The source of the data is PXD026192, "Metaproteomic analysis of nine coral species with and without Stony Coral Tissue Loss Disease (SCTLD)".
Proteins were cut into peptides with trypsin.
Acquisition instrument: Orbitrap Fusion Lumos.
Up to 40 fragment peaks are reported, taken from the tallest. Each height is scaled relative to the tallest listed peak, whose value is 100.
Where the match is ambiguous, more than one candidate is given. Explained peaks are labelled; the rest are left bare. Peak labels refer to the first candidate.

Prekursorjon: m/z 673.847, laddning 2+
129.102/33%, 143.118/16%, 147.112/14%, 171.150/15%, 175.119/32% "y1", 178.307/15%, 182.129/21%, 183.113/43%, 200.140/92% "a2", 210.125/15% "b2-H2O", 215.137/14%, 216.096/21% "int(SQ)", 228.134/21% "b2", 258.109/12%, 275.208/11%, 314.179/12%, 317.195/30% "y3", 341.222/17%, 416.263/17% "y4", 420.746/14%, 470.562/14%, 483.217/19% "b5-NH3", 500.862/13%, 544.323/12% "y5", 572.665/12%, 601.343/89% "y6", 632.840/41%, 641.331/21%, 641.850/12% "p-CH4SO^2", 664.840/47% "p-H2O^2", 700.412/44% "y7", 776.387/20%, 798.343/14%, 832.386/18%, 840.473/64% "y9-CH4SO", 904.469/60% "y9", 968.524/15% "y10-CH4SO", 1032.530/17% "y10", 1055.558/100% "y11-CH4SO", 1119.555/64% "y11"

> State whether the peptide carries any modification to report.
Yes - oxidation on M6.

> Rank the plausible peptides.
QVSQGM[Oxidation]VGQVAAR (confident)

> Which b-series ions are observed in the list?
b2.